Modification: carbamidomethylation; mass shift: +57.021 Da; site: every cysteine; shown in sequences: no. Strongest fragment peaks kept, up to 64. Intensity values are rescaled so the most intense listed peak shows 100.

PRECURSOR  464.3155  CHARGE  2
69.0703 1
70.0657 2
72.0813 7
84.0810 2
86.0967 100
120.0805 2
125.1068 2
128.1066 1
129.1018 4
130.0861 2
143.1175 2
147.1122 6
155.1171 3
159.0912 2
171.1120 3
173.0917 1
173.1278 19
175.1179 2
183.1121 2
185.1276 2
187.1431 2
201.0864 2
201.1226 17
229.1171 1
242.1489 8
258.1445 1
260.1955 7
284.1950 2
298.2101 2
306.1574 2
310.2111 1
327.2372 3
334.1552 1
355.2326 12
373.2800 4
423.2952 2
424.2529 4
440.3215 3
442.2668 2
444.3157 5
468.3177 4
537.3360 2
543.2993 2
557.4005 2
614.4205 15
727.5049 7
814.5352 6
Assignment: LSLGIALLK
Certainty: 0.99
Formula: C44H82N10O11
Error: -0.0 ppm
Explained intensity: 82%
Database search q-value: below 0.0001
Organism: Phaeodactylum tricornutum
Precursor neutral mass: 926.616 Da
Order not fixed by the main ion series: none
Ions assigned: 84.0810 imm(K-NH3), 86.0967 imm(L/I), 129.1018 y1-H2O, 130.0861 y1-NH3, 143.1175 int(LG-CO), 147.1122 y1, 171.1120 int(LG), 173.1278 a2, 183.1121 b2-H2O, 185.1276 int(IA), 201.1226 b2, 242.1489 int(GIA), 258.1445 int(SLG), 260.1955 y2, 284.1950 int(LGI), 298.2101 int(IAL), 355.2326 int(LGIA), 373.2800 y3, 444.3157 y4, 537.3360 b6-H2O, 557.4005 y5, 614.4205 y6, 727.5049 y7, 814.5352 y8

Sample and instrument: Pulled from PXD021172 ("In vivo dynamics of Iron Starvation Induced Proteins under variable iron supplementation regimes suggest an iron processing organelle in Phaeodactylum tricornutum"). The sample material stems from Phaeodactylum tricornutum. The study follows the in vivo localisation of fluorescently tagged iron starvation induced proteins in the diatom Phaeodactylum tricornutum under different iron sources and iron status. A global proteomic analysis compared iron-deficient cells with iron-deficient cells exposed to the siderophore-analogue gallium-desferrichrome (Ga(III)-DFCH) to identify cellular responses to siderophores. The sample: material: cells. Protein cleavage by trypsin. The mass spectrometer was Q Exactive Plus.